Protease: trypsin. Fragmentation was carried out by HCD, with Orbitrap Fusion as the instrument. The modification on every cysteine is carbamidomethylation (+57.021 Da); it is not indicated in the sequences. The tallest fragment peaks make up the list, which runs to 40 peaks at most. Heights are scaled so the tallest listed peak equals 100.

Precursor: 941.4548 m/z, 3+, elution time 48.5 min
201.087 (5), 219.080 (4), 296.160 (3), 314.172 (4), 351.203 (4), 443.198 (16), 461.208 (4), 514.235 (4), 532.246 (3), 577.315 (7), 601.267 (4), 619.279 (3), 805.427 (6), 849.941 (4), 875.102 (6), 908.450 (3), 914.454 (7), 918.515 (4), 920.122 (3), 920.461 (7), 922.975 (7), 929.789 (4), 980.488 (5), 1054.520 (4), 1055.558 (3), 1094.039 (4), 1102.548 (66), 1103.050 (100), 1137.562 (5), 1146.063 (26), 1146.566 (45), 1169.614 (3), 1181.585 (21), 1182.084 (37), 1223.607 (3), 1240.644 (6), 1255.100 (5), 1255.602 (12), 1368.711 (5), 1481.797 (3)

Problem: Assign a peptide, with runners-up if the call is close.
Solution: EALM[+15.9949]ASPFDFSELQANHILDMTLGR
Estimated probability: 99%
Other possibilities: none found

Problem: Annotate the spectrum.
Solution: 577.315 = y5 | 805.427 = y7 | 918.515 = y8 | 1169.614 = y10 | 1240.644 = y11 | 1368.711 = y12 | 1481.797 = y13 | 922.975 = y16++ | 980.488 = y17++ | 1102.548 = y19++ | 1146.063 = y20++ | 1181.585 = y21++ | 1255.100 = y22++ | 201.087 = b2 | 314.172 = b3 | 461.208 = b4 | 532.246 = b5 | 619.279 = b6 | 914.454 = y16-NH3++ | 1094.039 = y19-NH3++ | 296.160 = b3-H2O | 443.198 = b4-H2O | 514.235 = b5-H2O | 601.267 = b6-H2O | 920.122 = parent-CH4SO+++ | 219.080 = int M[+15.9949]A | 920.461 = parent-CH4SO+++ isotope | 1103.050 = y19++ isotope | 1146.566 = y20++ isotope | 1182.084 = y21++ isotope | 1255.602 = y22++ isotope

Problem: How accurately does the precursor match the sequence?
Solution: The deviation from the calculated m/z of 941.4544 is +0.4 ppm.

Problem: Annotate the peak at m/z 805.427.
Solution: For m/z 805.427, the assignment is y7: the last 7 residues (LDMTLGR), charge 1+.